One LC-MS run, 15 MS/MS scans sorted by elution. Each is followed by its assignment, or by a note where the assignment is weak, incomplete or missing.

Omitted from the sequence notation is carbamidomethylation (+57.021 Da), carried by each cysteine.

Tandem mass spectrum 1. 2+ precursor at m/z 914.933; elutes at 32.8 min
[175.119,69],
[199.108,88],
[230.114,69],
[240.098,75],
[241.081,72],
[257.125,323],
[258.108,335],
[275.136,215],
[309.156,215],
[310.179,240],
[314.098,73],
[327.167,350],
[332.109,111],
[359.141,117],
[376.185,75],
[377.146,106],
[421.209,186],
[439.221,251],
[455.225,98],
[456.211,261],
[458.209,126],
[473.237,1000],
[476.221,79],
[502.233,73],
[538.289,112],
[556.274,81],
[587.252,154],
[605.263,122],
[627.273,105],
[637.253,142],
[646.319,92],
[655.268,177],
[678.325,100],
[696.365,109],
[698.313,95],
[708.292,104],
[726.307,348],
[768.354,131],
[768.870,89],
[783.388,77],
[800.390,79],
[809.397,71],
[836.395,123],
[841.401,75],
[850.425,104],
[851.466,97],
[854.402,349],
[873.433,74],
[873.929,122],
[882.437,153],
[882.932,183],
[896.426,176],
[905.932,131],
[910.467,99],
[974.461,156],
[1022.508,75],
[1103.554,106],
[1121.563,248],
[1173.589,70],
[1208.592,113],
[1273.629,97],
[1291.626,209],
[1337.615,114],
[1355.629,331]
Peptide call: ESDVSHAKPAVSM(+15.99)PTQQ via the M+1 peak (prob. 0.99)
Chemical formula: C75H122N22O29S
Peak assignments:
mz,ion
275.136,y2
376.185,y3
473.237,y4
974.461,y9
1173.589,y11
332.109,b3
655.268,b6
726.307,b7
854.402,b8
1121.563,b11
1208.592,b12
1355.629,b13
678.325,b13(2+)
841.401,b16(2+)
257.125,y2-H2O
258.108,y2-NH3
455.225,y4-H2O
456.211,y4-NH3
556.274,y5-CH4SO
910.467,y9-CH4SO
314.098,b3-H2O
637.253,b6-H2O
708.292,b7-H2O
836.395,b8-H2O
1103.554,b11-H2O
1291.626,b13-CH4SO
1337.615,b13-H2O
768.354,b15-H2O(2+)
627.273,a6
698.313,a7
882.437,p-CH4SO(2+)
905.932,p-NH3(2+)
199.108,int. PT
230.114,int. TQ
309.156,int. PTQ-H2O
327.167,int. PTQ
502.233,int. PAVSM(+15.99)
882.932,p-CH4SO(2+)+i

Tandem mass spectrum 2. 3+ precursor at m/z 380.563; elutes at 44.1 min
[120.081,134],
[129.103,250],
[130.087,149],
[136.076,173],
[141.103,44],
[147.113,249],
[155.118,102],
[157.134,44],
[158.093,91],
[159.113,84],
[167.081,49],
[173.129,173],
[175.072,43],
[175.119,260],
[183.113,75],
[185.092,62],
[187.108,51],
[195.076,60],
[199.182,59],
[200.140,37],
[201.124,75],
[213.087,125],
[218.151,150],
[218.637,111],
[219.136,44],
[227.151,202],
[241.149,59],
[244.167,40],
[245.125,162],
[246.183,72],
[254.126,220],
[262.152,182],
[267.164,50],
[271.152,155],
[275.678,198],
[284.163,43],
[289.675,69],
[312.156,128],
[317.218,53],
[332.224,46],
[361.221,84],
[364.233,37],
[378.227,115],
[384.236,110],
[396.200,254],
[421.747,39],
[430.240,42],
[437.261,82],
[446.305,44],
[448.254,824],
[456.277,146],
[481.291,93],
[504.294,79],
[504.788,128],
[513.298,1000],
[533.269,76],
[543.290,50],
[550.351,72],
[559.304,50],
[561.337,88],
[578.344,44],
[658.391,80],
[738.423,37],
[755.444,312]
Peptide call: INRPPISVSR via the M+1 peak (prob. 0.99)
Chemical formula: C49H87N17O14
Peak assignments:
mz,ion
175.119,y1
262.152,y2
361.221,y3
448.254,y4
561.337,y5
658.391,y6
755.444,y7
378.227,y7(2+)
456.277,y8(2+)
513.298,y9(2+)
384.236,b3
481.291,b4
241.149,b4(2+)
578.344,b5
289.675,b5(2+)
158.093,y1-NH3
245.125,y2-NH3
430.240,y4-H2O
738.423,y7-NH3
504.294,y9-H2O(2+)
504.788,y9-NH3(2+)
200.140,a2
550.351,a5
159.113,int. SV-CO
173.129,int. IS-CO
183.113,int. IS-H2O
187.108,int. SV
201.124,int. IS
271.152,int. NR

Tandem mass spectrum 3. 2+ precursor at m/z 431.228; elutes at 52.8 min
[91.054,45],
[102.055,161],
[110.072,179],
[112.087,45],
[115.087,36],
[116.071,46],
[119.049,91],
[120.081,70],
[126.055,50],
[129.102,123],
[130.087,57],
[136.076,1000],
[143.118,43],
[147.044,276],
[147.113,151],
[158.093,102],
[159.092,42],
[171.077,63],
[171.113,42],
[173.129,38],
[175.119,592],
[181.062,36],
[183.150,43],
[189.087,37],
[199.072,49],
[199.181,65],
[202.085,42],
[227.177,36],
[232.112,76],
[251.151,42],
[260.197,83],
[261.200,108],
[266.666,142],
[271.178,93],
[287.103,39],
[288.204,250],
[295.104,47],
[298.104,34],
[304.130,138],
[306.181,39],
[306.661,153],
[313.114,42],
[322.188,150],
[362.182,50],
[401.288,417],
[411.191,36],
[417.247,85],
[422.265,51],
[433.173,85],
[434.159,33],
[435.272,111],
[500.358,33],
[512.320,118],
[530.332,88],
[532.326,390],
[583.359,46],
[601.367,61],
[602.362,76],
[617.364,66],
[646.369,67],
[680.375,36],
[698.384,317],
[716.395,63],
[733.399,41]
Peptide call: YD(-18.01)AELIR (prob. 0.85); else something unlisted (prob. 0.15)
Chemical formula: C39H60N10O12
Peak assignments:
mz,ion
175.119,y1
288.204,y2
401.288,y3
530.332,y4
601.367,y5
698.384,y6
158.093,y1-NH3
271.178,y2-NH3
512.320,y4-H2O
583.359,y5-H2O
680.375,y6-H2O
304.130,a3
199.181,int. LI-CO
227.177,int. LI
298.104,int. D(-18.01)AE
411.191,int. D(-18.01)AEL
102.055,imm. E
112.087,imm. R-NH3
136.076,imm. Y

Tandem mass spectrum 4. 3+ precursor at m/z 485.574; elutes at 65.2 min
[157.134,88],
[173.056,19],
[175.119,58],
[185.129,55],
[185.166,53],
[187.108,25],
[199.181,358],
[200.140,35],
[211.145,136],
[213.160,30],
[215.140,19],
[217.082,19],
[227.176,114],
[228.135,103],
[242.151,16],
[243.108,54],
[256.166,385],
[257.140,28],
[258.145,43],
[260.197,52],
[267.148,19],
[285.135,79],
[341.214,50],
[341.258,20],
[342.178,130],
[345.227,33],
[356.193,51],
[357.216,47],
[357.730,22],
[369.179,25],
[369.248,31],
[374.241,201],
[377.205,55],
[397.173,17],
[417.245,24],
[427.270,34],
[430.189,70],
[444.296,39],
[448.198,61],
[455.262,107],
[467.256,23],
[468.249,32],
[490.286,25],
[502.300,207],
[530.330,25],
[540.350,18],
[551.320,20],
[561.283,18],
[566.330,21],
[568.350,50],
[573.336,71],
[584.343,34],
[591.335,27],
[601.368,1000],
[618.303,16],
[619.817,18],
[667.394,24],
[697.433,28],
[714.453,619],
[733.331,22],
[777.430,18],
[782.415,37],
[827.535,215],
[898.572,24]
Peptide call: HFYIGDETLTEK via the M+2 peak (prob. 0.90)
Chemical formula: C66H97N15O22
Peak assignments:
mz,ion
377.205,y3
490.286,y4
591.335,y5
285.135,b2
448.198,b3
561.283,b4
618.303,b5
733.331,b6
258.145,y2-H2O
430.189,b3-H2O
257.140,a2

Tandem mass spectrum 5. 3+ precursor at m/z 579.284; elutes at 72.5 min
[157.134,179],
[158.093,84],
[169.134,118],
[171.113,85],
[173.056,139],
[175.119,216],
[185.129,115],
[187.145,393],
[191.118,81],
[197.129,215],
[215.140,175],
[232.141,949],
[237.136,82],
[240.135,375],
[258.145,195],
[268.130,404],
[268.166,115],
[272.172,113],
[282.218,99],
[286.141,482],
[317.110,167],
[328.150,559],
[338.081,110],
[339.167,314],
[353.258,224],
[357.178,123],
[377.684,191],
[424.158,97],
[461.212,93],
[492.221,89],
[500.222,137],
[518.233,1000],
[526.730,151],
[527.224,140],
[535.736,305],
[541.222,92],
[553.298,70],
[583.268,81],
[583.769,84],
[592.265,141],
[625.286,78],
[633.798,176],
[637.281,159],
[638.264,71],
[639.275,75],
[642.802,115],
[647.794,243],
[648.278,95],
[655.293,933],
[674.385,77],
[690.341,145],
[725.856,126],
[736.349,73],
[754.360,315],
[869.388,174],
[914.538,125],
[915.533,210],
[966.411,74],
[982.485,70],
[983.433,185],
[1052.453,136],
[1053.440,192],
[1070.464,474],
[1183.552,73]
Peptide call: DGLALT(-18.01)LSNDVHGNDGR (prob. 0.85); else something unlisted (prob. 0.15)
Chemical formula: C71H114N24O27
Peak assignments:
mz,ion
175.119,y1
232.141,y2
461.212,y4
518.233,y5
655.293,y6
328.150,y6(2+)
754.360,y7
377.684,y7(2+)
869.388,y8
983.433,y9
492.221,y9(2+)
1070.464,y10
535.736,y10(2+)
1183.552,y11
633.798,y12(2+)
690.341,y13(2+)
725.856,y14(2+)
173.056,b2
286.141,b3
357.178,b4
553.298,b6
982.485,b10
158.093,y1-NH3
500.222,y5-H2O
637.281,y6-H2O
638.264,y6-NH3
736.349,y7-H2O
966.411,y9-NH3
1052.453,y10-H2O
1053.440,y10-NH3
526.730,y10-H2O(2+)
527.224,y10-NH3(2+)
583.268,y11-H2O(2+)
583.769,y11-NH3(2+)
625.286,y12-NH3(2+)
268.130,b3-H2O
339.167,b4-H2O
258.145,a3
157.134,int. LA-CO
169.134,int. LT(-18.01)-CO
171.113,int. GL
185.129,int. LA
197.129,int. LT(-18.01)
237.136,int. VH
268.166,int. ALT(-18.01)
317.110,int. SND
424.158,int. HGND

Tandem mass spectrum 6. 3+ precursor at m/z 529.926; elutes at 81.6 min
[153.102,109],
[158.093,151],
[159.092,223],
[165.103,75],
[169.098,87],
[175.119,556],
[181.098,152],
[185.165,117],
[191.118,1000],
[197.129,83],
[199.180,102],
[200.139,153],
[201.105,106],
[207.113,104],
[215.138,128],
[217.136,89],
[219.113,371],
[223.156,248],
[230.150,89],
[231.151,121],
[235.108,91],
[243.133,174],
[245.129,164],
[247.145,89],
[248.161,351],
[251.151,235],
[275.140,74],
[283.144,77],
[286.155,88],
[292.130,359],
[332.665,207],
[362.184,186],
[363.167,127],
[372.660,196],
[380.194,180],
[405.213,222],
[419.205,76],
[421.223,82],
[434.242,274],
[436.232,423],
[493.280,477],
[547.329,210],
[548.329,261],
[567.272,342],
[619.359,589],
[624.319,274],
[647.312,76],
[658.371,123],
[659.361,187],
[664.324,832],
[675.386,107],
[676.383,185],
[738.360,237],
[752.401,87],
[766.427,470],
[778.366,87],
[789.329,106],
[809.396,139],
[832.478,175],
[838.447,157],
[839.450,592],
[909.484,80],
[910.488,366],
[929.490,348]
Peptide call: HIELMNANPMGGFR via the M+1 peak (prob. 0.99)
Chemical formula: C68H107N21O19S2
Peak assignments:
mz,ion
175.119,y1
436.232,y4
567.272,y5
664.324,y6
332.665,y6(2+)
778.366,y7
251.151,b2
380.194,b3
493.280,b4
247.145,b4(2+)
624.319,b5
738.360,b6
809.396,b7
158.093,y1-NH3
419.205,y4-NH3
362.184,b3-H2O
223.156,a2

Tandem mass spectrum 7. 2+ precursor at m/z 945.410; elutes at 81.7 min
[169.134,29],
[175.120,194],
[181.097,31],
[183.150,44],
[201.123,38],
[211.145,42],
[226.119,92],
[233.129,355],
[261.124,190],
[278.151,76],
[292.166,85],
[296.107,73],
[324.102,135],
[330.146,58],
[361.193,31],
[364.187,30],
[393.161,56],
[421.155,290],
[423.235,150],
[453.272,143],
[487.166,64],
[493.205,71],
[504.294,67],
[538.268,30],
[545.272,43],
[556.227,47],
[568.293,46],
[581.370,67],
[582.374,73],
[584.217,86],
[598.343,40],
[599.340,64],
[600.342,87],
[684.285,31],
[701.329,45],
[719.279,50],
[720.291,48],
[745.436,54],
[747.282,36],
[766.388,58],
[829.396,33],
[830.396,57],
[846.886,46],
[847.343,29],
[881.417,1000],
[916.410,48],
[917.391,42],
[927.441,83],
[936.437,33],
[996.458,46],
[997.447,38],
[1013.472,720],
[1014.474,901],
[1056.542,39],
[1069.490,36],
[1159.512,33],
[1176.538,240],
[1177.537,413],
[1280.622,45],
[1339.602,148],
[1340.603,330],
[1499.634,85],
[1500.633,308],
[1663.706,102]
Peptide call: GAPYCYYPSQYDTFR via the M+2 peak (prob. 0.99)
Chemical formula: C87H114N20O26S
Peak assignments:
mz,ion
175.120,y1
423.235,y3
538.268,y4
701.329,y5
829.396,y6
916.410,y7
1013.472,y8
1176.538,y9
1339.602,y10
1499.634,y11
226.119,b3
996.458,y8-NH3
1159.512,y9-NH3
421.155,int. PYC
487.166,int. YCY
584.217,int. PYCY
747.282,int. PYCYY
830.396,y6+i
1014.474,y8+i
1177.537,y9+i
1340.603,y10+i
1500.633,y11+i

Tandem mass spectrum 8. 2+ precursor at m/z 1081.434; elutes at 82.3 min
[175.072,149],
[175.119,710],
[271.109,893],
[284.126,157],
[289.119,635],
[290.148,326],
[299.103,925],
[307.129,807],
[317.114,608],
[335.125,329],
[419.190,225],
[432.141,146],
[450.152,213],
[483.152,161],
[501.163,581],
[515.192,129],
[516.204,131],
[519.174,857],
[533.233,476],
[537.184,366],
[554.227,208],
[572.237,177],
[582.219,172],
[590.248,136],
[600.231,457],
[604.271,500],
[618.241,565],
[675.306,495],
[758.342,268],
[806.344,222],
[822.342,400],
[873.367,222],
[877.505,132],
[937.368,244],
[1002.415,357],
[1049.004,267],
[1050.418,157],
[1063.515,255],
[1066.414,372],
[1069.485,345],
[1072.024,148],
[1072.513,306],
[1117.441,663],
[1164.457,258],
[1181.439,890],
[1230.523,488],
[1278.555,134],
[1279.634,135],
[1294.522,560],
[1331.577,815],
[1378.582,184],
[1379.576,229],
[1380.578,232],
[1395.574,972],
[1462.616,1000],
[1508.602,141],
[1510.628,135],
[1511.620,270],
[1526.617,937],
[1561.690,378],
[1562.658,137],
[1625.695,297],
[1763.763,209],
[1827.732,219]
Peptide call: (+43.01)-EYNSVMTLDEDM(+15.99)AANEDR (prob. 0.30); else something unlisted (prob. 0.70)
Peak assignments:
mz,ion
175.119,y1
290.148,y2
419.190,y3
533.233,y4
604.271,y5
675.306,y6
822.342,y7
937.368,y8
1066.414,y9
1181.439,y10
1294.522,y11
1395.574,y12
1526.617,y13
1625.695,y14
516.204,y4-NH3
758.342,y7-CH4SO
873.367,y8-CH4SO
1002.415,y9-CH4SO
1117.441,y10-CH4SO
582.219,y10-H2O(2+)
1230.523,y11-CH4SO
1331.577,y12-CH4SO
1462.616,y13-CH4SO
1508.602,y13-H2O
1561.690,y14-CH4SO

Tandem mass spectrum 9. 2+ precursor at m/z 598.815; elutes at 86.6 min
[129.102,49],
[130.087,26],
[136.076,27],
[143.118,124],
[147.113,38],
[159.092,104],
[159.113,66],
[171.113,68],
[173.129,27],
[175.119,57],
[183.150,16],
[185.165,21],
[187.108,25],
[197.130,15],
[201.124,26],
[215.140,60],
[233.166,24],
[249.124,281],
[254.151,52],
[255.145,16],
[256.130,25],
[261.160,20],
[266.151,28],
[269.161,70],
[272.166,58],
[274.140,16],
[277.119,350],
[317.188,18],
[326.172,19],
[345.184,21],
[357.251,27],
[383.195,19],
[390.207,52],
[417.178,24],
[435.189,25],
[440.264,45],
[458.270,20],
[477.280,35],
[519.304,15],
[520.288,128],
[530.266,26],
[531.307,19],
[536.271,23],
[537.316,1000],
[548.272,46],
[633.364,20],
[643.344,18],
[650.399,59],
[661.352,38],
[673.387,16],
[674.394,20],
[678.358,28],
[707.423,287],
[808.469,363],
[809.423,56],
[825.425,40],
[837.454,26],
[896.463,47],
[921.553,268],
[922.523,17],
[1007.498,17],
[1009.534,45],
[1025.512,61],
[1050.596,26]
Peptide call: AVEAFNEFIR via the M+1 peak (prob. 0.70); else something unlisted (prob. 0.30)
Peak assignments:
mz,ion
175.119,y1
678.358,y5
825.425,y6
896.463,y7
1025.512,y8
171.113,b2
1007.498,y8-H2O
143.118,a2

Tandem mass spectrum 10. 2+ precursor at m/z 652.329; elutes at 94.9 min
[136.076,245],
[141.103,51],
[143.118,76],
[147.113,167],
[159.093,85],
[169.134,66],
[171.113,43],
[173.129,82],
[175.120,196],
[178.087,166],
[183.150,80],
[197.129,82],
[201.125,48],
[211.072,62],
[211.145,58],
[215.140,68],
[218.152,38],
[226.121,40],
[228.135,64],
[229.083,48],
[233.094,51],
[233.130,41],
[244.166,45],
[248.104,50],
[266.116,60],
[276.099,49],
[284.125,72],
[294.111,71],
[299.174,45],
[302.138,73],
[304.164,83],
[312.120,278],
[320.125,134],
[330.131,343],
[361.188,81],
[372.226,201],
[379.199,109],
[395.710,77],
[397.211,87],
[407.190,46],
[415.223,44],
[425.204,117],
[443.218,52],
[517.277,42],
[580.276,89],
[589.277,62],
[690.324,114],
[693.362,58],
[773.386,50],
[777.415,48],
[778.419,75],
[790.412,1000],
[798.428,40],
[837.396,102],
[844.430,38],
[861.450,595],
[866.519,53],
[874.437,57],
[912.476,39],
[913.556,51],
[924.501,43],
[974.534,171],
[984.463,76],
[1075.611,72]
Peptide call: (+42.01)-EGTIAPIFEER (prob. 0.85); else something unlisted (prob. 0.15)
Chemical formula: C58H90N14O20
Peak assignments:
mz,ion
175.120,y1
304.164,y2
580.276,y4
693.362,y5
790.412,y6
395.710,y6(2+)
861.450,y7
974.534,y8
229.083,b2
330.131,b3
443.218,b4
773.386,y6-NH3
844.430,y7-NH3
211.072,b2-H2O
312.120,b3-H2O
425.204,b4-H2O
302.138,a3
415.223,a4
183.150,int. PI-CO
197.129,int. TI-H2O
211.145,int. PI
215.140,int. TI

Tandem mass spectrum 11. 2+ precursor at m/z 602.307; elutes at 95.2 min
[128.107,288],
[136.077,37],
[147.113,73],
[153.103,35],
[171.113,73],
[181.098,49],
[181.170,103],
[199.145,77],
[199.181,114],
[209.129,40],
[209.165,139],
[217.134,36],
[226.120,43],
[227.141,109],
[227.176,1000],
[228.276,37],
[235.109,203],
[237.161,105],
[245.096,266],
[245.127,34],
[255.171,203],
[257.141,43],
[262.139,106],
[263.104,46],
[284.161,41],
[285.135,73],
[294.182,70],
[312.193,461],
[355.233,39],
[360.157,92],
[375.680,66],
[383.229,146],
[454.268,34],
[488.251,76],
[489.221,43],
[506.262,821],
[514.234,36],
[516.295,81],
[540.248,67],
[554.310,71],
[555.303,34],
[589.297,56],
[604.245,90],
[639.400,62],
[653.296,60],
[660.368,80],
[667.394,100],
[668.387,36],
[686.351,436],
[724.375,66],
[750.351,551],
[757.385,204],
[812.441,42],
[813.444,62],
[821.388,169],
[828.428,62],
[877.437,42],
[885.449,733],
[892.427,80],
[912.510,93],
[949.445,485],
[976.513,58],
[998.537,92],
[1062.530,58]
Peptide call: (+42.01)-VLGAAPM(+15.99)PFDK (prob. 0.90)
Chemical formula: C55H86N12O16S
Peak assignments:
mz,ion
147.113,y1
262.139,y2
506.262,y4
653.296,y5
750.351,y6
375.680,y6(2+)
821.388,y7
892.427,y8
949.445,y9
1062.530,y10
255.171,b2
312.193,b3
383.229,b4
454.268,b5
488.251,y4-H2O
589.297,y5-CH4SO
686.351,y6-CH4SO
757.385,y7-CH4SO
828.428,y8-CH4SO
885.449,y9-CH4SO
998.537,y10-CH4SO
237.161,b2-H2O
294.182,b3-H2O
227.176,a2
355.233,a4
171.113,int. LG
217.134,int. PF-CO
235.109,int. FD-CO
245.096,int. PM(+15.99)
245.127,int. PF
263.104,int. FD
360.157,int. PFD
489.221,int. PM(+15.99)PF
604.245,int. PM(+15.99)PFD

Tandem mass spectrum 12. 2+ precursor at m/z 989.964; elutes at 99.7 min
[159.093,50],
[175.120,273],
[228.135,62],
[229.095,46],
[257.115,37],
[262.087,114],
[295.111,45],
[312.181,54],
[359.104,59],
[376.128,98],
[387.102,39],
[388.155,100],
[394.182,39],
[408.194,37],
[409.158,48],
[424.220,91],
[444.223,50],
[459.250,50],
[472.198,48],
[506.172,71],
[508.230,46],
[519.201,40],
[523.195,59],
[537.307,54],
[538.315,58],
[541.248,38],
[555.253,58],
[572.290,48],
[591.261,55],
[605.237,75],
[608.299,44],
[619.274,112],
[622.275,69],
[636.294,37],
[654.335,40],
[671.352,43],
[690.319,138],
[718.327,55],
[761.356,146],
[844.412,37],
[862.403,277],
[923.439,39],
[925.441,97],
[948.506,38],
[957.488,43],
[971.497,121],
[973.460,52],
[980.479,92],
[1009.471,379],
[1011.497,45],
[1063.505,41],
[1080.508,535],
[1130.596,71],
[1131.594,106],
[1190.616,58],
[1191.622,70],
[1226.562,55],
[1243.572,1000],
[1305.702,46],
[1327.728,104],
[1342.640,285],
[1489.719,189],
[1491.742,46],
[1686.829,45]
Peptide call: INGGM(+15.99)FVYAFTAACFHR via the M+1 peak (prob. 0.99)
Chemical formula: C90H128N24O23S2
Peak assignments:
mz,ion
175.120,y1
312.181,y2
459.250,y3
619.274,y4
690.319,y5
761.356,y6
862.403,y7
1009.471,y8
1080.508,y9
1243.572,y10
1342.640,y11
1489.719,y12
228.135,b2
572.290,b6-CH4SO
671.352,b7-CH4SO
718.327,b7-NH3
229.095,int. NGG
262.087,int. GGM(+15.99)
295.111,int. M(+15.99)F
376.128,int. NGGM(+15.99)
394.182,int. M(+15.99)FV
409.158,int. GGM(+15.99)F

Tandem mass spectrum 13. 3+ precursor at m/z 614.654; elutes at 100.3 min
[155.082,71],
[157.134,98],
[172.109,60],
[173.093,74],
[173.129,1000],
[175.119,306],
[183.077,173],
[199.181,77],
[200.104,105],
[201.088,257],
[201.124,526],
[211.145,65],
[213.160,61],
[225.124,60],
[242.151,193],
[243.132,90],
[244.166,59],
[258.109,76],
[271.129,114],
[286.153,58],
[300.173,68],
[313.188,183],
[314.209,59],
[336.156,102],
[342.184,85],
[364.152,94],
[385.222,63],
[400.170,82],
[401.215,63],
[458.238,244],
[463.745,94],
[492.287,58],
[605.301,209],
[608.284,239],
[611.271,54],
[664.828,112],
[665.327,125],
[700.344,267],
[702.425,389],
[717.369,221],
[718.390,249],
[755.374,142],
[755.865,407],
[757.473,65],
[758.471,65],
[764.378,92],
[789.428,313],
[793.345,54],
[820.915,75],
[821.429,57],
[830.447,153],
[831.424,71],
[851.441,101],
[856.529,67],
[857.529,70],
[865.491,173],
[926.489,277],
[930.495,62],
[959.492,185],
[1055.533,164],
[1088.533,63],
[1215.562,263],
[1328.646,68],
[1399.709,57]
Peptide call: SLIQAICEHALFGPER via the M+1 peak (prob. 0.99)
Chemical formula: C81H129N23O24S
Peak assignments:
mz,ion
175.119,y1
401.215,y3
458.238,y4
605.301,y5
718.390,y6
789.428,y7
926.489,y8
463.745,y8(2+)
1055.533,y9
1215.562,y10
608.284,y10(2+)
1328.646,y11
664.828,y11(2+)
700.344,y12(2+)
764.378,y13(2+)
820.915,y14(2+)
201.124,b2
314.209,b3
286.153,y2-H2O
755.374,y13-H2O(2+)
755.865,y13-NH3(2+)
173.129,a2
155.082,int. GP
172.109,int. QA-CO
200.104,int. QA
242.151,int. IQ
313.188,int. IQA
665.327,y11(2+)+i

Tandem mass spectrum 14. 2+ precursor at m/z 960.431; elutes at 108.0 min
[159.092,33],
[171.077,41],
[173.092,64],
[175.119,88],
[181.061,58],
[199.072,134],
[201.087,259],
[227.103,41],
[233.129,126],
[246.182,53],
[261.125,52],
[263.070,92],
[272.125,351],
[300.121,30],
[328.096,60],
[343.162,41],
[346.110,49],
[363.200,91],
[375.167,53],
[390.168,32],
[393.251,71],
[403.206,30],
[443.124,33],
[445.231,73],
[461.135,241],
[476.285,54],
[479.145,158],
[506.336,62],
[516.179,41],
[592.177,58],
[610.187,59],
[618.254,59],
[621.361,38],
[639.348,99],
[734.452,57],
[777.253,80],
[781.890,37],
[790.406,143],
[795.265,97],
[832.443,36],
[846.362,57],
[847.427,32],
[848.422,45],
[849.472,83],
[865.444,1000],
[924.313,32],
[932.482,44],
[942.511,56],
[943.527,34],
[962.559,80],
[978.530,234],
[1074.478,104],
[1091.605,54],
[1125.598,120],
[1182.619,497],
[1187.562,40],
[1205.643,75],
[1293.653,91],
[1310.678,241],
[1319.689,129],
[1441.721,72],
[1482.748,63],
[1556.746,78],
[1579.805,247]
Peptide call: (+42.01)-SSM(+15.99)DMQGFIPEYLSTR (prob. 0.85); else something unlisted (prob. 0.15)
Chemical formula: C82H126N20O29S2
Peak assignments:
mz,ion
175.119,y1
363.200,y3
476.285,y4
639.348,y5
865.444,y7
978.530,y8
1125.598,y9
1182.619,y10
1310.678,y11
1441.721,y12
1556.746,y13
479.145,b4
610.187,b5
795.265,b7
847.427,y7-H2O
848.422,y7-NH3
1293.653,y11-NH3
199.072,b2-H2O
300.121,b3-CH4SO
346.110,b3-H2O
461.135,b4-H2O
592.177,b5-H2O
777.253,b7-H2O
227.103,int. PE
263.070,int. M(+15.99)D
390.168,int. PEY

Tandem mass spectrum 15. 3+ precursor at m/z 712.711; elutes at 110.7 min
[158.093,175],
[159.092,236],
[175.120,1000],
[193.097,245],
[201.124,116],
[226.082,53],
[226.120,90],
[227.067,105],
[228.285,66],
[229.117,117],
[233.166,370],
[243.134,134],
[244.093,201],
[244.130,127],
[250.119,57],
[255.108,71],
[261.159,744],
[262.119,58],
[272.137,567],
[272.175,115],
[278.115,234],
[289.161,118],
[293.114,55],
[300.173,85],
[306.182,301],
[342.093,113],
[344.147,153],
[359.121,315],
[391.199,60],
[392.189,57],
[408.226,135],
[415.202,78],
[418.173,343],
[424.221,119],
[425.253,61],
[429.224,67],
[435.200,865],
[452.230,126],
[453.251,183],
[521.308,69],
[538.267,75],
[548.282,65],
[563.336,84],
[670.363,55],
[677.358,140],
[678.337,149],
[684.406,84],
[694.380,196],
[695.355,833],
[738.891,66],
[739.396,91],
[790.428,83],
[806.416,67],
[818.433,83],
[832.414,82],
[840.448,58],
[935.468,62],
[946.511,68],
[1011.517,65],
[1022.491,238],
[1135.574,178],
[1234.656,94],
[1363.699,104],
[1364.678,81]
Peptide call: LN(+0.98)DIVYEILDKGDDVATLK via the M+1 peak (prob. 0.45); else something unlisted (prob. 0.55)
Peak assignments:
mz,ion
818.433,y8
946.511,y9
790.428,y14(2+)
1011.517,y18(2+)
229.117,b2
344.147,b3
201.124,a2

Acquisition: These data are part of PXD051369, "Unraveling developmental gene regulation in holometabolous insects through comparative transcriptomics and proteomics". The analysed material came from Bombyx mori. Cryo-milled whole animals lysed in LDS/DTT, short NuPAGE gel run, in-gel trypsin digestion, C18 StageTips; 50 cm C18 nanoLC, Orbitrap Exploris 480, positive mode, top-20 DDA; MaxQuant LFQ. The sample: material: whole animal; time: pupa, day 3 post-pupation; stage: pupa. Cleavage enzyme: trypsin. MS2 spectra: HCD, acquired on Orbitrap Exploris 480.